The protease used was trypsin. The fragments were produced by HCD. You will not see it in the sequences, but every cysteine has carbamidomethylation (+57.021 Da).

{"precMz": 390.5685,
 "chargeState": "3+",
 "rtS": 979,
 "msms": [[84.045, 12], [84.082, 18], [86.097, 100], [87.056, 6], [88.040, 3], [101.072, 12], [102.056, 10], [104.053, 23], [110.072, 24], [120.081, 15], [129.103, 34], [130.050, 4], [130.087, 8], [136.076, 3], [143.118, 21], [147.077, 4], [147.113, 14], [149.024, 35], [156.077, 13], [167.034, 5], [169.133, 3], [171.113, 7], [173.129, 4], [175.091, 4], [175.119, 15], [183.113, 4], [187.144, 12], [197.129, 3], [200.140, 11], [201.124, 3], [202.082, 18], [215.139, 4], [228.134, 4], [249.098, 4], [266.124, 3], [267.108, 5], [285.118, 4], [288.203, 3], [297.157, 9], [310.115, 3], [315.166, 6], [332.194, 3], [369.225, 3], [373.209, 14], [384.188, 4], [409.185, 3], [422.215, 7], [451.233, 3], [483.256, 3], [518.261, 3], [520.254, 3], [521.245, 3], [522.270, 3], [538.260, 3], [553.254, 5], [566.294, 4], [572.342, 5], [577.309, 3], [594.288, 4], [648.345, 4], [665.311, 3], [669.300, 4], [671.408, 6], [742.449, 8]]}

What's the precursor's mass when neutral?
A neutral mass of 1168.684 Da follows from (m/z − 1.00728) × 3.

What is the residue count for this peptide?
11 amino acid residues.

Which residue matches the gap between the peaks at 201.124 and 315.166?
The distance between the peaks is 114.042, which fits the residue mass of asparagine (N), 114.043.

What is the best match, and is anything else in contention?
  LSNLAVAKPEK: 99%

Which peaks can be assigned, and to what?
147.113 → y1
373.209 → y3
572.342 → y5
671.408 → y6
742.449 → y7
201.124 → b2
315.166 → b3
129.103 → y1-H2O
130.087 → y1-NH3
183.113 → b2-H2O
297.157 → b3-H2O
173.129 → a2
84.045 → imm E-H2O
84.082 → imm K-NH3
86.097 → imm L/I
87.056 → imm N
102.056 → imm E